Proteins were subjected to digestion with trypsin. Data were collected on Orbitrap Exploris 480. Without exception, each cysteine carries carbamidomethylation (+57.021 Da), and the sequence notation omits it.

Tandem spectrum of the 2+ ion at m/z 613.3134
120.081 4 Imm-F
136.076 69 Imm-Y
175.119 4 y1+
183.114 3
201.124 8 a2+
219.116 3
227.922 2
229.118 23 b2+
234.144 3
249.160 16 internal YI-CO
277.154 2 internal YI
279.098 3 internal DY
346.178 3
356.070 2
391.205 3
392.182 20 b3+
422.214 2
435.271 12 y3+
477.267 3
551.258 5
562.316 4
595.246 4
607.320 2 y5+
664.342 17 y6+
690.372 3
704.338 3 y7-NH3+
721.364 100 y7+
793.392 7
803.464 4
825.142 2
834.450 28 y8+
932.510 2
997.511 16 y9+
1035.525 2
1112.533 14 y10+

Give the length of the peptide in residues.
11 residues.

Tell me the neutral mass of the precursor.
1224.612 Da, where the mass equals 2 times (m/z − 1.00728).

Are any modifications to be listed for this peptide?
No modification to report.

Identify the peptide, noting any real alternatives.
IDYIGGGDLFR
How sure: secure

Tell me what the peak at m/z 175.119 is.
m/z 175.119: y1+, the last residue (R), charge 1+.

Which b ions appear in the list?
b2 and b3.

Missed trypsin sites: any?
The peptide contains none.

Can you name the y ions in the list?
y1, y3, y5, y6, y7, y8, y9 and y10.